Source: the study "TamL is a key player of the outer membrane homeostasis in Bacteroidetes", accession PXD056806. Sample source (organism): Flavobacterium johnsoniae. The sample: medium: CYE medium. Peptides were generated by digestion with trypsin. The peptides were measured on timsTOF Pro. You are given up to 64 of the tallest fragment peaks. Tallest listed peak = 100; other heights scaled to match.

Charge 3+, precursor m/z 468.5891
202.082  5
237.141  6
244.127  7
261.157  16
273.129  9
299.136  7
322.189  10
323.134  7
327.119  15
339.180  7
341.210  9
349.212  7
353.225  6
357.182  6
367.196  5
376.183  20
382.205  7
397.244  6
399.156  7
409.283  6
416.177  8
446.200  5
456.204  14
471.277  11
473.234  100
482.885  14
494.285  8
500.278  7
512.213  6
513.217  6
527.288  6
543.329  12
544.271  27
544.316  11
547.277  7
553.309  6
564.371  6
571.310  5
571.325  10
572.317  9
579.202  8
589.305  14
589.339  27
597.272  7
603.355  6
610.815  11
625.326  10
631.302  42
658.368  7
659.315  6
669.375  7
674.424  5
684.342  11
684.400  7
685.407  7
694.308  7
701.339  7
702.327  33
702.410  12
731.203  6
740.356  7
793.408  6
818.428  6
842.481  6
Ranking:
- EKAFLLASAPDNK - 99%
Modified residues: none; Elemental formula: C63H102N16O20; Precursor mass error: -0.1 ppm; Share of listed intensity explained: 41%; Cleavages seen: 7 of 12; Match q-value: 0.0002; Taxon: Flavobacterium johnsoniae; Order not fixed by the main ion series: E1-L5, N12-K13
Marked peaks: y(4) at 473.234, y(6) at 631.302, b(5) at 589.339, y(5) at 544.271, y(3) at 376.183, y(2) at 261.157, y(4)-NH3 at 456.204, b(6) at 702.410, b(5)-H2O at 571.325, y(2)-NH3 at 244.127, b(6)-H2O at 684.400, b(8)-H2O at 842.481, a(6) at 674.424